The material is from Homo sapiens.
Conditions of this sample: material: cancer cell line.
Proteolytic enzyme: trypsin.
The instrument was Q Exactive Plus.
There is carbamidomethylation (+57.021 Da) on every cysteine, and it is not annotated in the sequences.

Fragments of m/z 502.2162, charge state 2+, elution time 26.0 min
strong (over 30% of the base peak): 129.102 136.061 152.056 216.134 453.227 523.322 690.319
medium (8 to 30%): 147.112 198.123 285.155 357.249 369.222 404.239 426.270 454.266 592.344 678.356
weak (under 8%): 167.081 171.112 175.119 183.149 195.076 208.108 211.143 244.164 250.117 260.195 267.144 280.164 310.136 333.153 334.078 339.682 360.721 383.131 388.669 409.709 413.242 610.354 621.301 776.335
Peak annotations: 147.112 y1 +K; 260.195 y2 +L; 357.249 y3 +P; 621.301 y5 +PS(ph); 216.134 b2 +SK; 383.131 b3 +S(ph); 129.102 y1-H2O; 426.270 y4-H3PO4; 523.322 y5-H3PO4; 690.319 y6-H3PO4; 409.709 y7-H3PO4++; 198.123 b2-H2O; 285.155 b3-H3PO4; 453.227 precursor-H3PO4++
Putative IDs:
1. SKS(ph)PS(ph)PLK | strong
2. S(ph)KSPS(ph)PLK | very weak
The peaks do not settle the modification site.
PTMs: phosphorylation on S3 and phosphorylation on S5 | Chemical formula: C37H68N10O18P2 | Theoretical neutral mass: 1002.4188 Da | Matched intensity: 53% | Backbone bonds with an ion: 5 of 7 | Protein's organism: Homo sapiens | Neutral mass: 1002.418 Da | Stretches of unproven order: S1-K2, P4-S5